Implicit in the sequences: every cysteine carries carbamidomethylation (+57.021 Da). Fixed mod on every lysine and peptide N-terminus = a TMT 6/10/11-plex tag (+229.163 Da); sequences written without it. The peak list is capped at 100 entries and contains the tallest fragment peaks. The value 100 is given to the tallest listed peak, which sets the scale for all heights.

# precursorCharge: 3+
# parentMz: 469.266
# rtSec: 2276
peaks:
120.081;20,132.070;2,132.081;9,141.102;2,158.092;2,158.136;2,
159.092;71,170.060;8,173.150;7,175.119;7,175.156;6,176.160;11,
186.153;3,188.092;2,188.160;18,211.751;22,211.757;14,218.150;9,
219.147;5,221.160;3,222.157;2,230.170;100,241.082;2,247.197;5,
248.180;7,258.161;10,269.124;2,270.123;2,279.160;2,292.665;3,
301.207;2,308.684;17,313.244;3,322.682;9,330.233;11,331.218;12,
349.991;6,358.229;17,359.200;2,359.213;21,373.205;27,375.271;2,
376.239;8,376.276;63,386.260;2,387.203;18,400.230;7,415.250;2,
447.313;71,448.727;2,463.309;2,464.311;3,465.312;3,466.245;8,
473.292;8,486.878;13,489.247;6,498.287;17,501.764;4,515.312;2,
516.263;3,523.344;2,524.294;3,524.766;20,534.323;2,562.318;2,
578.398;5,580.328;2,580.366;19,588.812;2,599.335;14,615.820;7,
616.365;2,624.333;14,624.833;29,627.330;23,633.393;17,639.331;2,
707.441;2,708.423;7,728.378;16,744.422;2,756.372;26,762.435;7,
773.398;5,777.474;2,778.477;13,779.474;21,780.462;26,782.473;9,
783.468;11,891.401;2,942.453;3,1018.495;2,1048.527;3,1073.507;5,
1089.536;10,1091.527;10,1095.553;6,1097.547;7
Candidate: EREEWAK
Posterior probability: 0.99
Next best: -
Calculated mass: 1404.7767 Da; Cleavages seen: 6 of 6; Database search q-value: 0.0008; Protein's organism: Mus musculus; Observed mass: 1404.776 Da
Fragment assignments:
159.092,W immonium
230.170,intact tag
258.161,b2²⁺
308.684,y3-NH3²⁺
322.682,b3²⁺
331.218,a1
359.213,b1
373.205,y4-NH3²⁺
376.276,y1
387.203,b4²⁺
447.313,y2
498.287,b2-NH3
515.312,b2
524.294,y6²⁺
616.365,a3
627.330,b3-NH3
633.393,y3
744.422,y4-H2O
756.372,b4-NH3
762.435,y4
773.398,b4
942.453,b5-NH3

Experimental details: The sample originates from Mus musculus. The sample: material: liver. Proteolysis was carried out with trypsin. The mass spectrometer was Q Exactive HF.